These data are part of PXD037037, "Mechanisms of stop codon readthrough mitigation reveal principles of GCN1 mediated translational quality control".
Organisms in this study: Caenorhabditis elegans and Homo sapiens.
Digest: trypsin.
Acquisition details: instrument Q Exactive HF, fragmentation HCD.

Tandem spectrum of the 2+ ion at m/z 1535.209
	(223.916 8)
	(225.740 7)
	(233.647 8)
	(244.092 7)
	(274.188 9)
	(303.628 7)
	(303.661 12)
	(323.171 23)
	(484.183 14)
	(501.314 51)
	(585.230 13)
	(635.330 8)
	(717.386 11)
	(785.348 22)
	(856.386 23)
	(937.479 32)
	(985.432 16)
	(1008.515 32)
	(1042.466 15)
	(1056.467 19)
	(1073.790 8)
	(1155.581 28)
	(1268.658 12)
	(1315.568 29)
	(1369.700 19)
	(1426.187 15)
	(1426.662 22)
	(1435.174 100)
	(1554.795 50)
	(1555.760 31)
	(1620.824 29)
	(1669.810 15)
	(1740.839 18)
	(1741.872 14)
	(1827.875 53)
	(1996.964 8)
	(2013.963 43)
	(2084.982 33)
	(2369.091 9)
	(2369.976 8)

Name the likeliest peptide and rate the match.
AEPPQ(deam)C(cam)TSLAWSADGQTLFAGYTDNLVR, very likely, 90%

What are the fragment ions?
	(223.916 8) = unknown
	(225.740 7) = unknown
	(233.647 8) = unknown
	(244.092 7) = internal-ADG
	(274.188 9) = y2
	(303.628 7) = unknown
	(303.661 12) = unknown
	(323.171 23) = unknown
	(484.183 14) = internal-PPQ(deam)C(cam)
	(501.314 51) = y4
	(585.230 13) = internal-PPQ(deam)C(cam)T
	(635.330 8) = unknown
	(717.386 11) = y6
	(785.348 22) = unknown
	(856.386 23) = unknown
	(937.479 32) = y8
	(985.432 16) = b9
	(1008.515 32) = y9
	(1042.466 15) = unknown
	(1056.467 19) = b10
	(1073.790 8) = unknown
	(1155.581 28) = y10
	(1268.658 12) = y11
	(1315.568 29) = unknown
	(1369.700 19) = y12
	(1426.187 15) = y26-H2O 2+
	(1426.662 22) = y26-NH3 2+
	(1435.174 100) = y26 2+
	(1554.795 50) = y14
	(1555.760 31) = unknown
	(1620.824 29) = unknown
	(1669.810 15) = y15
	(1740.839 18) = y16
	(1741.872 14) = unknown
	(1827.875 53) = y17
	(1996.964 8) = y18-NH3
	(2013.963 43) = y18
	(2084.982 33) = y19
	(2369.091 9) = unknown
	(2369.976 8) = unknown

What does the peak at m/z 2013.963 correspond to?
m/z 2013.963 = y18; the last 18 residues (WSADGQTLFAGYTDNLVR), charge 1+.

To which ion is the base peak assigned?
The signal at m/z 1435.174 is annotated y26 2+: the last 26 residues (PPQCTSLAWSADGQTLFAGYTDNLVR), charge 2+.

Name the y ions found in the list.
y2, y4, y6, y8, y9, y10, y11, y12, y14, y15, y16, y17, y18, y19 and y26.